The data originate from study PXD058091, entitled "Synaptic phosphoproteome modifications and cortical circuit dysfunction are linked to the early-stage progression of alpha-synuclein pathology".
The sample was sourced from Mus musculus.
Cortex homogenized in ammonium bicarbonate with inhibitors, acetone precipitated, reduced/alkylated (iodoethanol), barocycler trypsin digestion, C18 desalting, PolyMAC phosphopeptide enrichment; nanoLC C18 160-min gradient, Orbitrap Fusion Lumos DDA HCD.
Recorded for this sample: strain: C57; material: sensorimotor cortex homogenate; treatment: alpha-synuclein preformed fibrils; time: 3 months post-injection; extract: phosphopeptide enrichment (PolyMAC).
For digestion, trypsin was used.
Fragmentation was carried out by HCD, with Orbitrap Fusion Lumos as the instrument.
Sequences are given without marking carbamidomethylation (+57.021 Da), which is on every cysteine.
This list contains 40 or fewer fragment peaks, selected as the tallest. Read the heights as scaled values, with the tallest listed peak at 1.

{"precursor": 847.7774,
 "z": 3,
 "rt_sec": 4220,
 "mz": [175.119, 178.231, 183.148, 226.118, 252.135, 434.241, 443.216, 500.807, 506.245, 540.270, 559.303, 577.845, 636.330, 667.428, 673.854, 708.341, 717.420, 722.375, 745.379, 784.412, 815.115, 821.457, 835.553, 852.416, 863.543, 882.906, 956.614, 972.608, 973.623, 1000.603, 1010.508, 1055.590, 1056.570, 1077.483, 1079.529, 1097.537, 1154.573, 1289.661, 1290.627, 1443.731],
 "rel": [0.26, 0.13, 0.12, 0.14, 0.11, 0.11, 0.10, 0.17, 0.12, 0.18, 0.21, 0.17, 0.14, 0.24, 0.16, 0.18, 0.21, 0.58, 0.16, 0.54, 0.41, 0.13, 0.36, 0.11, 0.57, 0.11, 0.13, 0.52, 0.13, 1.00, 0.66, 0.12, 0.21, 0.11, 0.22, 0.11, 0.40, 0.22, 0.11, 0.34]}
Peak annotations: 175.119 is y1; 559.303 is y5; 784.412 is y7; 1010.508 is y9; 667.428 is b6; 863.543 is b8; 1000.603 is b9; 500.807 is b9++; 577.845 is b11++; 1079.529 is y10-H3PO4; 540.270 is y10-H3PO4++; 1289.661 is y12-H3PO4; 673.854 is y13-H3PO4++; 1443.731 is y14-H3PO4; 722.375 is y14-H3PO4++; 717.420 is b14-H3PO4++; 1097.537 is b20-NH3++; 835.553 is a8; 972.608 is a9; 815.115 is prec-H3PO4+++; 226.118 is PQ internal; 252.135 is PGP internal
Matches:
1. RIINLGPVHPGPLS(ph)PEPQPMGVR (prob. 0.90)
Precursor error: +0.7 ppm | Explained intensity: 74% | Backbone bonds with an ion: 8 of 22 | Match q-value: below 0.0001 | Protein: Type 1 phosphatidylinositol 4,5-bisphosphate 4-phosphatase (Pip4p1, Q3TWL2) | Stretches of unproven order: R1-G6, P7-V8, P10-G11, P12-S14, P15-E16, P17-Q18, P19-V22